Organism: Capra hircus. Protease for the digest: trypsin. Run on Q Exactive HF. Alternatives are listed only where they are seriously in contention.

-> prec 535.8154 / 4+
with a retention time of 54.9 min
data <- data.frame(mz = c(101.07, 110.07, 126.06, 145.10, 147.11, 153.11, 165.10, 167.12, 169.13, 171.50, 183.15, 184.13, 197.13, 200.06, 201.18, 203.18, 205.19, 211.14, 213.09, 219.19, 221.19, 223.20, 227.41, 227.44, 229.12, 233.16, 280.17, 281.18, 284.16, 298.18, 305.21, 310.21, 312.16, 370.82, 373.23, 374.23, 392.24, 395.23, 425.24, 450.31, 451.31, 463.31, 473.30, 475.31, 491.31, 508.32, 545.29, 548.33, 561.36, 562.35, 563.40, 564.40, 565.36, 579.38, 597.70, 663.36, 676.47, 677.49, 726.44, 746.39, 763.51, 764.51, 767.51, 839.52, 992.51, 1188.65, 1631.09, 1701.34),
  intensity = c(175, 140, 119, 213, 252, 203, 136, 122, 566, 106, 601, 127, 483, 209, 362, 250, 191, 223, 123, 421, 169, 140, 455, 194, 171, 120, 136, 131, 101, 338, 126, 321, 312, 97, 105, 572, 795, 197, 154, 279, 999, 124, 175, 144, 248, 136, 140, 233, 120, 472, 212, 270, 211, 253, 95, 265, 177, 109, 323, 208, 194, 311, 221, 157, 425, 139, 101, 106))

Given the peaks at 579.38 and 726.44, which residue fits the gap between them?
The residue mass of phenylalanine (F) is 147.07, which matches the gap of 147.06.

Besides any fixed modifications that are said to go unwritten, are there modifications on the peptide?
Reportable modification: yes; an iTRAQ 8-plex tag on the N-terminus, deamidation on N4 and an iTRAQ 8-plex tag on K14.

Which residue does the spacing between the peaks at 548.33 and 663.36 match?
Gap 115.03: asparagine (N) with deamidation, residue mass 115.03.

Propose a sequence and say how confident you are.
(itraq8)-SVGN(deam)TIDPVILFQK(itraq8) (0.99)

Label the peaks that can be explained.
451.31,y(1)
579.38,y(2)
726.44,y(3)
839.52,y(4)
392.24,b(1)
491.31,b(2)
548.33,b(3)
663.36,b(4)
992.51,b(7)
1188.65,b(9)
561.36,y(2)-H2O
562.35,y(2)-NH3
473.30,b(2)-H2O
746.39,b(5)-H2O
463.31,a(2)
312.16,int(DPV)
101.07,immonium Q
305.21,intact tag

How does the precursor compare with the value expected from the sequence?
That is an error of -3.5 ppm, since the calculated m/z is 535.8173.